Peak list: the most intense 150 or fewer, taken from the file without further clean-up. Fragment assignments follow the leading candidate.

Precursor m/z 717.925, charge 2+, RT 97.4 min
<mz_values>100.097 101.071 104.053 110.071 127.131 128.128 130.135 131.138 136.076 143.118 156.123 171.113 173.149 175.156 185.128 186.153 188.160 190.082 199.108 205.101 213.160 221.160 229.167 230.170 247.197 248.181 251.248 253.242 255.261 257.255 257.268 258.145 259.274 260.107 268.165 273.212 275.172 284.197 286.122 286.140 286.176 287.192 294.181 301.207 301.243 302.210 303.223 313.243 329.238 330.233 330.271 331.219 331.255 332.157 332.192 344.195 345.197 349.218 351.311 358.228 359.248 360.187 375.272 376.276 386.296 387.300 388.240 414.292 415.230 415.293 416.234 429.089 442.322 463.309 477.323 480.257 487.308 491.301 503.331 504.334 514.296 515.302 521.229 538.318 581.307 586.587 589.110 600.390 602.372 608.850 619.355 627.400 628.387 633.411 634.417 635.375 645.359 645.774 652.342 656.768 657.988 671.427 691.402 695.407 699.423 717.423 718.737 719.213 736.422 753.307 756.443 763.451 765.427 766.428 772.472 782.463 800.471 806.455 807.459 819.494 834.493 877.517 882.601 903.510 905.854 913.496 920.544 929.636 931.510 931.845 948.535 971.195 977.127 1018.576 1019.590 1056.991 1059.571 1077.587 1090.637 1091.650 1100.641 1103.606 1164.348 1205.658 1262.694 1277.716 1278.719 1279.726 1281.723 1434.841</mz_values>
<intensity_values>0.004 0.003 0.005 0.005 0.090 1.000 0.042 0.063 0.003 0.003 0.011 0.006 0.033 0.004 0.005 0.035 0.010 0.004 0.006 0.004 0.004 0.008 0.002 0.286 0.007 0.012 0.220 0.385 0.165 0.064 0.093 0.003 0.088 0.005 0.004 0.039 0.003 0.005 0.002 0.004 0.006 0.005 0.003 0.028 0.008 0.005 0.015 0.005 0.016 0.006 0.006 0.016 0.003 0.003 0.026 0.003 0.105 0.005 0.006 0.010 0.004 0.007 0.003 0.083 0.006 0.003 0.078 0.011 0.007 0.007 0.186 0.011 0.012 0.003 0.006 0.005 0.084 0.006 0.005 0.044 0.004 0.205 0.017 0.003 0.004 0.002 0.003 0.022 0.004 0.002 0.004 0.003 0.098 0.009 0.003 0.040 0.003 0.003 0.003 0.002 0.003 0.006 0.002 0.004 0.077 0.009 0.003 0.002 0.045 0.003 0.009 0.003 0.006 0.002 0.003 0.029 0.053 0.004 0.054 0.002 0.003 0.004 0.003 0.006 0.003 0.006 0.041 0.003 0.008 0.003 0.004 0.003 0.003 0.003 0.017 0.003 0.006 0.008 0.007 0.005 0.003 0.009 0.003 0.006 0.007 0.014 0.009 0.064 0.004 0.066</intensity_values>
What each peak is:
y1 +K(tmt): 376.276
y2 +Q: 504.334
y3 +M: 635.375
y4 +T: 736.422
y5 +A: 807.459
y6 +I: 920.544
b1 +(tmt)-D: 345.197
b2 +A: 416.234
b3 +V: 515.302
b4 +I: 628.387
b5 +A: 699.423
b6 +T: 800.471
b7 +M: 931.510
b8 +Q: 1059.571
y1-17: 359.248
y6-17: 903.510
b6-18: 782.463
b7-18: 913.496
a2: 388.240
a3: 487.308
a4: 600.390
a5: 671.427
a6: 772.472
prec: 1434.841
int(IAT-18): 268.165
int(AVI): 284.197
int(IAT): 286.176
Imm-Q: 101.071
Imm-M: 104.053
tag ion: 230.170
reporter: 127.131
reporter: 128.128
reporter: 130.135
reporter: 131.138
Plausible peptides:
- (tmt)-DAVIATMQK(tmt): 0.99
Theoretical neutral mass: 1433.8318 Da
Bonds covered: 8 of 8
Protein: Vitellogenin domain-containing protein (A0A3Q2C9I7)
Organism: Cyprinodon variegatus
Measured neutral mass: 1433.835 Da

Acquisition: Source species: Cyprinodon variegatus. Recorded for this sample: run type: fraction series; material: liver; sex: male; TMT mix: 5 ethinyl estradiol 100 ng/L pools and 5 solvent control (DMSO) pools; time: 7 days exposure. The sample was digested using trypsin. The mass spectrometer was LTQ Orbitrap Elite.